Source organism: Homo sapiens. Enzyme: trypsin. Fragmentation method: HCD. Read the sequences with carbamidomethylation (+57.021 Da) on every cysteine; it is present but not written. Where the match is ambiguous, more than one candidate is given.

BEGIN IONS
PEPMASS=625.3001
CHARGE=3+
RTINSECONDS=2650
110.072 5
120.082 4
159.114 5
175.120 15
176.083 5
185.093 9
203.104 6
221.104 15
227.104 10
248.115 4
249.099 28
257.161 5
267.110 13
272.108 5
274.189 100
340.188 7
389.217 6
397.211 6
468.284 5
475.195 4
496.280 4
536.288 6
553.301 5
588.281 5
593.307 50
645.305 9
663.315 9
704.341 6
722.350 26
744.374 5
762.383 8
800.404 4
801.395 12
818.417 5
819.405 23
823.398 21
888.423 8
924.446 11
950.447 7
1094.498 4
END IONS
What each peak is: 175.120 -> y1+ | 274.189 -> y2+ | 389.217 -> y3+ | 536.288 -> y4+ | 593.307 -> y5+ | 722.350 -> y6+ | 823.398 -> y7+ | 924.446 -> y8+ | 267.110 -> b2+ | 663.315 -> b6+ | 762.383 -> b7+ | 819.405 -> b8+ | 950.447 -> b9+ | 257.161 -> y2-NH3+ | 704.341 -> y6-H2O+ | 1094.498 -> y10-H2O+ | 249.099 -> b2-H2O+ | 475.195 -> b4-H2O+ | 588.281 -> b5-H2O+ | 645.305 -> b6-H2O+ | 744.374 -> b7-H2O+ | 801.395 -> b8-H2O+ | 185.093 -> int. TT-H2O | 203.104 -> int. TT | 227.104 -> int. PE | 340.188 -> int. PEL | 397.211 -> int. PELG | 496.280 -> int. PELGV | 553.301 -> int. PELGVG | 110.072 -> Imm-H | 120.082 -> Imm-F
Best match: Q(+0.98)HPELGVGMTTEGFDVR
Match confidence: secure
Protein: Intraflagellar transport protein 70A (IFT70A, Q86WT1)
Protein positions: 221-237
Species: Homo sapiens
Observed mass: 1872.878 Da
Order not fixed by the main ion series: Q1-H2, P3-G6